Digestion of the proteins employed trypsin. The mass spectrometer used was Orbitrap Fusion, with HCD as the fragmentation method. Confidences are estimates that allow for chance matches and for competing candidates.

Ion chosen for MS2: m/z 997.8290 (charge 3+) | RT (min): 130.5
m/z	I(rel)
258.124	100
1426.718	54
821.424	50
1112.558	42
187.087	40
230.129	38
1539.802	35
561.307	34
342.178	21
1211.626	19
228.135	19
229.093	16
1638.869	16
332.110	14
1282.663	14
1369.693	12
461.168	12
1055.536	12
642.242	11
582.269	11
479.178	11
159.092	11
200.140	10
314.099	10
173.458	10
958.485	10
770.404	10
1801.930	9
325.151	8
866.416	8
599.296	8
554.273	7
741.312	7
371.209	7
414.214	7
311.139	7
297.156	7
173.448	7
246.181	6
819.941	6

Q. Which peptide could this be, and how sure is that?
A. AWINNIDDTFYVLGSAVGPHPYPSMVK 99%

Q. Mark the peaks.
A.
159.09: W immonium
200.14: int(IN-28)
228.14: int(IN)
229.09: int(NN)
230.13: a2
246.18: y2
258.12: b2
311.14: int(FY)
314.10: int(DDT-18)
332.11: int(DDT)
342.18: int(INN)
371.21: b3
414.21: int(WIN)
479.18: int(DDTF)
561.31: y5
582.27: b5-17
599.30: b5
770.40: y15^2
819.94: y16^2
821.42: y7
958.49: y8
1055.54: y9
1112.56: y10
1211.63: y11
1282.66: y12
1369.69: y13
1426.72: y14
1539.80: y15
1638.87: y16
1801.93: y17

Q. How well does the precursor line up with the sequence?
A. With a calculated m/z of 997.8285, the error comes to +0.5 ppm.

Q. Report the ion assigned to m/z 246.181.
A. The identity of the m/z 246.181 peak is y2: the last 2 residues (VK), charge 1+.

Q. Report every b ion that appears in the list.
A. b2, b3 and b5.